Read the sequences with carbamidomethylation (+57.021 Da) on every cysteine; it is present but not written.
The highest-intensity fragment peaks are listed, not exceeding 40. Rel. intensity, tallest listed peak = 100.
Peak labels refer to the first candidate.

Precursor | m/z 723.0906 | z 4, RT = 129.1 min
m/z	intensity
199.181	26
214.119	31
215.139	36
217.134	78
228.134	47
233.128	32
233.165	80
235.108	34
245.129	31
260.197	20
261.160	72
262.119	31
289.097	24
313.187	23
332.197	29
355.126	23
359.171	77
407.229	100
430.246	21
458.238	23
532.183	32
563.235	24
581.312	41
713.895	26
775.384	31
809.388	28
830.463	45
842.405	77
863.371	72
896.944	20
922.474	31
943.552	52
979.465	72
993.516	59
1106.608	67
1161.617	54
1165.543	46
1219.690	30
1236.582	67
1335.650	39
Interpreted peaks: a_2 (233.165); b_2 (261.160); int NVV (313.187); b_3 (332.197); int PFN (359.171); y_3 (407.229); int PFNV (458.238); int CQQD (532.183); y_7 (842.405); b_7 (863.371); y_15 2+ (896.944); y_8 (979.465); y_9 (1165.543); y_10 (1236.582); y_11 (1335.650)
Match: LFACQQDFSPFNVVAWHGNYTPYK
Confidence: 0.90
Formula: C136H185N33O36S | Error: -1.7 ppm | Share of listed intensity explained: 47% | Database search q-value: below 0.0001 | Protein match: Homogentisate 1,2-dioxygenase (hgd, A0A8C4HIJ2) | Residues: 265-288 | Protein's organism: Dicentrarchus labrax

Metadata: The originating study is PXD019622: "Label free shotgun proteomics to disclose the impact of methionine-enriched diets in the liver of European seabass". Species: Dicentrarchus labrax. Recorded for this sample: material: liver; time: 85 days of feeding. Enzymatic digestion was performed using trypsin. Spectra from Q Exactive.